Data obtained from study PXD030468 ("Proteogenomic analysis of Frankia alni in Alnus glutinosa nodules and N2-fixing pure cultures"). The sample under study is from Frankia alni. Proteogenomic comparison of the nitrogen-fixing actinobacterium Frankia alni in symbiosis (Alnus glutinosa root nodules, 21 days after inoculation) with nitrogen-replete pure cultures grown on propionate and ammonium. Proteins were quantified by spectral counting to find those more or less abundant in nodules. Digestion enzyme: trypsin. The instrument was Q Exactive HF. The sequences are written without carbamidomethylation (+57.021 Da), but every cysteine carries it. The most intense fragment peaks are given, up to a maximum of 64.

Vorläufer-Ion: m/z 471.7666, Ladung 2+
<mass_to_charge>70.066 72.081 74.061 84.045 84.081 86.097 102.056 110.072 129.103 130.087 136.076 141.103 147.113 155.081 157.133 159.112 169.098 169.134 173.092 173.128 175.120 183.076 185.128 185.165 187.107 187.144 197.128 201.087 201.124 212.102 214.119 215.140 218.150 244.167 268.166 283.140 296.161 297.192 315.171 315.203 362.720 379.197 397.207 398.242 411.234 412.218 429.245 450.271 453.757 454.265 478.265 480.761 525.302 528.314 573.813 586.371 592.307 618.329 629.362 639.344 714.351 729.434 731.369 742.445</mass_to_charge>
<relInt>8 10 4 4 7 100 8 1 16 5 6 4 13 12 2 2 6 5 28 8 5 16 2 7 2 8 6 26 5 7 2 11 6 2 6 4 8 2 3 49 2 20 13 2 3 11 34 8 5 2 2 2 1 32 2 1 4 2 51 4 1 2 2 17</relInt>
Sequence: EALTVNPAK
Conf.: 99%
Modifications: none; Chemical formula: C41H71N11O14; Intensity explained: 82%; Cleavages seen: 7 of 8; From protein: Nitrogenase molybdenum-iron protein beta chain (nifK, Q0RAV6); Organism: Frankia alni; Neutral mass: 941.519 Da; Residues the ladder does not order: E1-A2
What each peak is: immonium P = 70.066; immonium V = 72.081; immonium T = 74.061; immonium E-H2O = 84.045; immonium K-NH3 = 84.081; immonium L/I = 86.097; a1 = 102.056; y1-H2O = 129.103; y1-NH3 = 130.087; internal-PA-CO = 141.103; y1 = 147.113; internal-AL-CO = 157.133; internal-PA = 169.098; a2 = 173.092; b2-H2O = 183.076; internal-AL = 185.128; internal-LT-CO = 187.144; internal-LT-H2O = 197.128; b2 = 201.087; y2-NH3 = 201.124; internal-NP = 212.102; internal-VN = 214.119; internal-LT = 215.140; y2 = 218.150; internal-NPA = 283.140; b3-H2O = 296.161; y3-H2O = 297.192; y3 = 315.203; y7-H2O^2+ = 362.720; b4-H2O = 397.207; y8-H2O^2+ = 398.242; y4-H2O = 411.234; y4-NH3 = 412.218; y4 = 429.245; y5 = 528.314; y6 = 629.362; y7 = 742.445